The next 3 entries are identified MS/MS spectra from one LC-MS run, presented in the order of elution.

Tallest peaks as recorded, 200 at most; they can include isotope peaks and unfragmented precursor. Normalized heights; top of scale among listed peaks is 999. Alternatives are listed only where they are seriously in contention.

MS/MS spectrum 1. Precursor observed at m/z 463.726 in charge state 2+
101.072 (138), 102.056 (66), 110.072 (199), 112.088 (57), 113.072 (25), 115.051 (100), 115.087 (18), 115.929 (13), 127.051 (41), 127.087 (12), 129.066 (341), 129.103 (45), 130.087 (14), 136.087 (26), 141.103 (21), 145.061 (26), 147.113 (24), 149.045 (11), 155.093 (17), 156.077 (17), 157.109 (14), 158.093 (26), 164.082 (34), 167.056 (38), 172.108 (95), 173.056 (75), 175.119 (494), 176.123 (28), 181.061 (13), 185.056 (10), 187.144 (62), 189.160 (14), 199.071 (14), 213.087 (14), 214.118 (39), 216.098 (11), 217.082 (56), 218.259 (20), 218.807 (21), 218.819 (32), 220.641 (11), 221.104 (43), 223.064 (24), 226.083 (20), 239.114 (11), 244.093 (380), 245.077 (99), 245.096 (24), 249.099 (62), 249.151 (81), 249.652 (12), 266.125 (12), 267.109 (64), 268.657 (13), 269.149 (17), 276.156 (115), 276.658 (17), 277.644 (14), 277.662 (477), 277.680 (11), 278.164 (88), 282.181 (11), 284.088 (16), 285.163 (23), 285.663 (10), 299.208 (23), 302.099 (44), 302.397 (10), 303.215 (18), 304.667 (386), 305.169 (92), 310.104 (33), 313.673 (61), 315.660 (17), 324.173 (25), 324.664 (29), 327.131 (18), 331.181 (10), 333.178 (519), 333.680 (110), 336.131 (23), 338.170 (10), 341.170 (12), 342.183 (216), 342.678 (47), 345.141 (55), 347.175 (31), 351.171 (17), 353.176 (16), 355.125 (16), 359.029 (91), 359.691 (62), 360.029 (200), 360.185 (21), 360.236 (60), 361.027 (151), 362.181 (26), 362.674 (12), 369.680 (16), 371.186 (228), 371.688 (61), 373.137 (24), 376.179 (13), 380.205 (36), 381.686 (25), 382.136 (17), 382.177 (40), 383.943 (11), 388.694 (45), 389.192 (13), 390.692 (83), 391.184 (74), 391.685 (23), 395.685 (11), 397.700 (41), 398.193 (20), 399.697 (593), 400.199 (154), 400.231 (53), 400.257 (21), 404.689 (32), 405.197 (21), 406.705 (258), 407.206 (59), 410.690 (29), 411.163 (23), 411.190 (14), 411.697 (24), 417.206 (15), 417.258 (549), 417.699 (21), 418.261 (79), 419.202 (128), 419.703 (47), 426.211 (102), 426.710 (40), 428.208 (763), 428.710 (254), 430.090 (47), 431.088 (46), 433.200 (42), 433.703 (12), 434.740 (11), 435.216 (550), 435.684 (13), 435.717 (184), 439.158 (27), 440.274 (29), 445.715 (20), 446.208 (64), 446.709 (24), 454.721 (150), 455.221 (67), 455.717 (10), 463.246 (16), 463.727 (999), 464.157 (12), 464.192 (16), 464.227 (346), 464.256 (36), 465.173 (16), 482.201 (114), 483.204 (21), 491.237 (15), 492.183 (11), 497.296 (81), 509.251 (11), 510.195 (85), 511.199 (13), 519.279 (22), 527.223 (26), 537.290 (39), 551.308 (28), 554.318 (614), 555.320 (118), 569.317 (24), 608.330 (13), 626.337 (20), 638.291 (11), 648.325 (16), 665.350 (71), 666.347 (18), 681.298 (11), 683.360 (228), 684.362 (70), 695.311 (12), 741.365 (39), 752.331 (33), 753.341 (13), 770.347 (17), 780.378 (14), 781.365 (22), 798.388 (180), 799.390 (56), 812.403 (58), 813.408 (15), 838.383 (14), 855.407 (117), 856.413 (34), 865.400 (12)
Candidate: AGDEHK(gg)R
Confidence: 99%
Intensity explained: 61%; Bond coverage: 6 of 6; Organism: Homo sapiens
Fragment matches: 463.727 precursor 2+, 428.208 y6 2+, 554.318 y3, 399.697 y5 2+, 417.258 y2, 333.178 y4-H2O 2+, 175.119 y1, 244.093 b3, 464.227 precursor 2+ iso1, 129.066 b2, 428.710 y6 2+ iso1, 683.360 y4, 342.183 y4 2+, 110.072 H immonium, 798.388 y5, 400.199 y5 2+ iso1, 454.721 precursor-H2O 2+, 101.072 a2, 419.202 y6-H2O 2+, 555.320 y3 iso1, 855.407 y6, 482.201 a5, 333.680 y4-H2O 2+ iso1, 245.077 internal DE, 510.195 b5, 390.692 y5-H2O 2+, 418.261 y2 iso1, 173.056 internal GD, 391.184 y5-NH3 2+, 665.350 y4-H2O, 684.362 y4 iso1, 455.221 precursor-H2O 2+ iso1, 102.056 E immonium, 267.109 internal EH, 249.099 internal EH-H2O, 112.088 R-NH3 immonium, 217.082 internal DE-CO, 799.390 y5 iso1, 345.141 a4, 400.231 y2-NH3, 419.703 y6-H2O 2+ iso1, 302.099 internal GDE, 537.290 y3-NH3, 380.205 internal HK(gg), 856.413 y6 iso1, 752.331 b6, 176.123 y1 iso1, 439.158 internal GDEH, 158.093 y1-NH3, 145.061 internal GD-CO, 245.096 b3 iso1, 373.137 b4, 391.685 y5-NH3 2+ iso1, 781.365 y5-NH3, 483.204 a5 iso1, 226.083 b3-H2O, 666.347 y4-H2O iso1, 382.136 internal DEH, 355.125 b4-H2O, 284.088 internal GDE-H2O, 491.237 internal EHK(gg)-H2O, 838.383 y6-NH3, 157.109 y1-H2O, 780.378 y5-H2O, 753.341 b6 iso1, 511.199 b5 iso1, 492.183 b5-H2O, 509.251 internal EHK(gg), 216.098 a3, 239.114 internal EH-CO

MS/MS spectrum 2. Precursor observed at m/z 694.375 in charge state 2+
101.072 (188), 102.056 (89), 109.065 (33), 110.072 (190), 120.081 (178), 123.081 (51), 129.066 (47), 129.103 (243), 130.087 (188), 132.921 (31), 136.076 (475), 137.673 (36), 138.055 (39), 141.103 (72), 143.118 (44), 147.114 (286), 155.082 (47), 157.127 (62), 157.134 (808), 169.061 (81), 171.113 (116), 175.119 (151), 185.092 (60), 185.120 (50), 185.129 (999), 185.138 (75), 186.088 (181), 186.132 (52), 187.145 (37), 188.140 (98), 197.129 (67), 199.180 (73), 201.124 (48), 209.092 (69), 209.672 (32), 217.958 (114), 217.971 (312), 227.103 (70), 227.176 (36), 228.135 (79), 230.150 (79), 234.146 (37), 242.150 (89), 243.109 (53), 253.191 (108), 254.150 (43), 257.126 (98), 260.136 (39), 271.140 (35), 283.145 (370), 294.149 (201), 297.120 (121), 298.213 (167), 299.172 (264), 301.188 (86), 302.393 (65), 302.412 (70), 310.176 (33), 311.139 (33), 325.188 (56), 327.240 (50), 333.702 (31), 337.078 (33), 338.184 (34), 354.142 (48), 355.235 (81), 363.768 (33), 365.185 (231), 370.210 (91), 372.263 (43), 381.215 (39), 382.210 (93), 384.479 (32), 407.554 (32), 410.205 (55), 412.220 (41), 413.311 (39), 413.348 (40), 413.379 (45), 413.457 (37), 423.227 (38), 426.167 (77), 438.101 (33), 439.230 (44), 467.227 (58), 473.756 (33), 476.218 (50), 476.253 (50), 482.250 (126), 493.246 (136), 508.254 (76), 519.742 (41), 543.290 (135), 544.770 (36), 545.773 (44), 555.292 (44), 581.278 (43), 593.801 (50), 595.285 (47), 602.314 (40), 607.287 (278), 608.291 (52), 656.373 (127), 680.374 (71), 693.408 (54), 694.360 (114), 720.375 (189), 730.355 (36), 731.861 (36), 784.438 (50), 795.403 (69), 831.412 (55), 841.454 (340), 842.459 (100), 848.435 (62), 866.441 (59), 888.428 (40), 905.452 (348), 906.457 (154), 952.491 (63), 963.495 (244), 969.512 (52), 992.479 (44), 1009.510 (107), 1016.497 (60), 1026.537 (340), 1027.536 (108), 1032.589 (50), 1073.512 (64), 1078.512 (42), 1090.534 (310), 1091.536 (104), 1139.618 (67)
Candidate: ALIGQGQLNQAM(ox)K
Confidence: 99%
Intensity explained: 52%; Bond coverage: 11 of 12; Organism: Homo sapiens
Fragment matches: 185.129 b2, 157.134 a2, 905.452 y8, 1026.537 y10-CH4SO, 841.454 y8-CH4SO, 1090.534 y10, 147.114 y1, 607.287 y5, 299.172 internal IGQ, 129.103 y1-H2O, 365.185 y3, 294.149 y2, 720.375 y6, 101.072 Q immonium, 130.087 y1-NH3, 298.213 b3, 906.457 y8 iso1, 493.246 y4, 543.290 y5-CH4SO, 656.373 y6-CH4SO, 1027.536 y10-CH4SO iso1, 1091.536 y10 iso1, 842.459 y8-CH4SO iso1, 301.188 y3-CH4SO, 355.235 b4, 230.150 y2-CH4SO, 1139.618 y11-CH4SO, 1073.512 y10-NH3, 848.435 y7, 1016.497 y9-NH3, 831.412 y7-NH3, 243.109 internal GQG, 608.291 y5 iso1, 186.132 b2 iso1, 969.512 y9-CH4SO, 476.218 y4-NH3, 327.240 a4, 593.801 y11-NH3 2+, 784.438 y7-CH4SO, 545.773 y10 2+, 888.428 y8-NH3, 602.314 y11 2+

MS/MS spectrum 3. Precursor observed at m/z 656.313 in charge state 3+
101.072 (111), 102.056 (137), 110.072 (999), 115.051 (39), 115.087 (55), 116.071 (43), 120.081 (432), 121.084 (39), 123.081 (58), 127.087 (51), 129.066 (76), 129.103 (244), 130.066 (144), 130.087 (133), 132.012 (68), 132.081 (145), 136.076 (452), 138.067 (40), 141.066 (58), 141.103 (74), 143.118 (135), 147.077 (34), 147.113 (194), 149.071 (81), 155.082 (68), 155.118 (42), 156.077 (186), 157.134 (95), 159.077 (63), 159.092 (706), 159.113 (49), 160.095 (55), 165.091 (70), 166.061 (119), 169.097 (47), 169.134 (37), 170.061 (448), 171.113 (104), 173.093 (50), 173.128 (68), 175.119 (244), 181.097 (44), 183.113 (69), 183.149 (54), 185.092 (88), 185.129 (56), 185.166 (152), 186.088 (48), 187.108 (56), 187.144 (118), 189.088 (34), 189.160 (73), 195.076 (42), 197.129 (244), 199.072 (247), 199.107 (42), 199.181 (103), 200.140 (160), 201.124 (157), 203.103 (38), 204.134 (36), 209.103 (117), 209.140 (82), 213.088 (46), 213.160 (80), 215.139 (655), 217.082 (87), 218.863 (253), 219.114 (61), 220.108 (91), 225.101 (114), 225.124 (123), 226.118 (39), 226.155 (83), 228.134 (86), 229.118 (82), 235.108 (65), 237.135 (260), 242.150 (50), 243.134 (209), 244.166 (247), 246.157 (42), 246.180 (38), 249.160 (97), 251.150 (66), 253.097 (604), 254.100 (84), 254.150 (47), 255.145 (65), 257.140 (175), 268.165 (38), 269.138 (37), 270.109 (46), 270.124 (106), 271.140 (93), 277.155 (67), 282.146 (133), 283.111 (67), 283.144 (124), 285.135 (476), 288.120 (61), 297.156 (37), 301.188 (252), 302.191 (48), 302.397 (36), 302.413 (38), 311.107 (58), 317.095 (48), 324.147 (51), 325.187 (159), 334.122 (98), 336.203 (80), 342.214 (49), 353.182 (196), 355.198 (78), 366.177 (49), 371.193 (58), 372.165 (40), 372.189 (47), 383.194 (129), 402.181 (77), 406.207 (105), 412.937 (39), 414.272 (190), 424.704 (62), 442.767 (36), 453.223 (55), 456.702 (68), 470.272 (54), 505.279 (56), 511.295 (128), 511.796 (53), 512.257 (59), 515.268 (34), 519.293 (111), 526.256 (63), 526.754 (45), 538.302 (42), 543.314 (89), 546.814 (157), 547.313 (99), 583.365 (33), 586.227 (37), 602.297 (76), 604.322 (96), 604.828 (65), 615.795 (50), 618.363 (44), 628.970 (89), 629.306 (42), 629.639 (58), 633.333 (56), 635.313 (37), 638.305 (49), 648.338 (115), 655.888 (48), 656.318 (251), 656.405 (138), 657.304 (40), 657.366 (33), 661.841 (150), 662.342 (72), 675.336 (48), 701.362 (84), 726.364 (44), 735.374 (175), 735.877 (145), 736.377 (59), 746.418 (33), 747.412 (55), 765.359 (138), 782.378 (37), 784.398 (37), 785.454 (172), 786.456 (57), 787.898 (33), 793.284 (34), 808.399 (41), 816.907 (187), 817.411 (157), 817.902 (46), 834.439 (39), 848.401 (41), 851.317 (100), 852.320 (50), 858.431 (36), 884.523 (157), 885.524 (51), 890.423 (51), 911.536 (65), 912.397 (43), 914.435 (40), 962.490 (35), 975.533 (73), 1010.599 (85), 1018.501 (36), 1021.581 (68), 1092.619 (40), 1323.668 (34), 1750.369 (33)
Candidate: WM(ox)YFDDAHVK(gg)EIGPK with an M+1 precursor
Confidence: 95%
Intensity explained: 33%; Bond coverage: 14 of 14; Organism: Homo sapiens
Fragment matches: 110.072 H immonium, 159.092 W immonium, 136.076 Y immonium, 120.081 F immonium, 301.188 y3, 244.166 y2, 129.103 y1-H2O, 147.113 y1, 414.272 y4, 816.907 y13 2+, 735.374 y12 2+, 785.454 y6, 817.411 y13 2+ iso1, 884.523 y7, 546.814 y9 2+, 661.841 y11 2+, 735.877 y12 2+ iso1, 102.056 E immonium, 130.087 y1-NH3, 511.295 y8 2+, 270.124 b2-CH4SO, 547.313 y9 2+ iso1, 334.122 b2, 604.322 y10 2+, 543.314 y5, 226.155 y2-H2O, 662.342 y11 2+ iso1, 1021.581 y8, 604.828 y10 2+ iso1, 736.377 y12 2+ iso2, 786.456 y6 iso1, 160.095 W immonium iso1, 511.796 y8 2+ iso1, 890.423 y14 2+, 885.524 y7 iso1, 302.191 y3 iso1, 726.364 y12-H2O 2+, 538.302 y9-NH3 2+, 808.399 y13-NH3 2+, 1092.619 y9, 121.084 F immonium iso1, 268.165 internal IGP, 858.431 y14-CH4SO 2+, 442.767 y7 2+

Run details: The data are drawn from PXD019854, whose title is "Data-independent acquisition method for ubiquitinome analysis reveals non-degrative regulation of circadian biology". Sample from Homo sapiens. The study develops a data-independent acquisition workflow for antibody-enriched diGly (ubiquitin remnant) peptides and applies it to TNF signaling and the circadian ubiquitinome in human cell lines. Sample details: strain: U2OS; material: cells; treatment: MG132 (proteasome inhibitor); dose: 10 µM; time: 4 h; medium: DMEM with 10% fetal bovine serum; extract: diGly (K-ε-GG) antibody enrichment; fraction: pool P2. Digested with trypsin. How were the spectra acquired? On Q Exactive, using HCD.